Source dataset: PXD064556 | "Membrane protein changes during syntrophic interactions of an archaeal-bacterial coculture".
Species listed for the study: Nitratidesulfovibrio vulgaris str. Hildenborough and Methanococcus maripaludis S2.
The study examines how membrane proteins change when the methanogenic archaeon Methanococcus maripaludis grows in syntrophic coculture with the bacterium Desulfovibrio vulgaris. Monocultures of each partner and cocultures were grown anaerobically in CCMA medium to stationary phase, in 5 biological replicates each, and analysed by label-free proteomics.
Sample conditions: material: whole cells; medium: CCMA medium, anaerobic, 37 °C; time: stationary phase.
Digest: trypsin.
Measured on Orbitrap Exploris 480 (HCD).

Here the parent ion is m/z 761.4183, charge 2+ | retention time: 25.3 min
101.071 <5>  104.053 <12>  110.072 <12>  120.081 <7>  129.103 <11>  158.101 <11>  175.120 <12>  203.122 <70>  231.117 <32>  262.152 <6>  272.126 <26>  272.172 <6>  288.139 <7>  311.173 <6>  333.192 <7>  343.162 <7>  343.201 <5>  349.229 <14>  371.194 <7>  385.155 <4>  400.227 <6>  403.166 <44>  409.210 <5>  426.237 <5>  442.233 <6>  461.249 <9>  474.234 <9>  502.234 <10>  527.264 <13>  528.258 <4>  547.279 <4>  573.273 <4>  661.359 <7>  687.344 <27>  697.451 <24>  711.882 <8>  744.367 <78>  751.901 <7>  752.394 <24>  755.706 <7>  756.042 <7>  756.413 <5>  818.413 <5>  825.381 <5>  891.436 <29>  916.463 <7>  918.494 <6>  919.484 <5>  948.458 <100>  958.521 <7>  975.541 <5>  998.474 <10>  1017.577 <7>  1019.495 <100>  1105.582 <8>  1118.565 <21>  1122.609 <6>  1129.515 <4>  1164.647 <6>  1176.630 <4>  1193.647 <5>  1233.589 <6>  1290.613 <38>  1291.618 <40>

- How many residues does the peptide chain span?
  Its length is 13 residues.

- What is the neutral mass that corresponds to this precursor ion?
  1520.822 Da [(m/z − 1.00728) × 2].

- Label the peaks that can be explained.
    175.120 y1 +R
  272.172 y2 +P
  697.451 y6
  349.229 y6++
  975.541 y8 +YD
  1122.609 y9 +F
  1193.647 y10 +A
  661.359 y11++ +Q
  711.882 y12++ +T
  825.381 b7
  958.521 y8-NH3
  1105.582 y9-NH3
  1176.630 y10-NH3
  311.173 b3-H2O
  101.071 imm. Q
  120.081 imm. F

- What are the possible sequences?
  {"VTQAFYDVGLRPR": 0.99}
Looks chimeric with: MVGDVAGFGPEQASR, 2+, precursor 760.87. Ions: b2 231.117, y2 262.152, b3 288.139, y3 333.192, b4 403.166, y4 461.249, b5 502.234, b6 573.273, y6 687.344, y7 744.367, y8 891.436, y9 948.458, y10 1019.495, y11 1118.565, y12 1233.589, y13 1290.613